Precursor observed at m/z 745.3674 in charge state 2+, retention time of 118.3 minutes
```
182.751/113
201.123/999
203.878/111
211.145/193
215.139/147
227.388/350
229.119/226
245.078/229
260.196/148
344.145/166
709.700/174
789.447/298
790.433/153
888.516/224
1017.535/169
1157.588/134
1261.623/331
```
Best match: DIDEEVETLADLK, probability 99%
Modifications: none; Formula: C63H104N14O27; Explained intensity: 71%; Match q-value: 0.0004; From protein: Trigger factor (tig, Q04M73); Protein positions: 257-269; Observed mass: 1488.720 Da; Residues whose order the peaks leave open: D1-I2, E7-D11, L12-K13
Assigned peaks: 260.196 y2 | 789.447 y7 | 888.516 y8 | 1017.535 y9 | 1261.623 y11 | 229.119 b2 | 344.145 b3 | 201.123 a2 | 215.139 int TL | 245.078 int DE

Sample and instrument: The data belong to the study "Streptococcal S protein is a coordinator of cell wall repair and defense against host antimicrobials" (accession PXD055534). Derived from Streptococcus pneumoniae D39. Conditions of this sample: strain: D39; material: cell lysate; medium: C+Y medium; time: exponential phase (OD600 0.2); extract: GFP-Trap pull-down. The proteins underwent trypsin digestion. The peptides were measured on Orbitrap Exploris 480.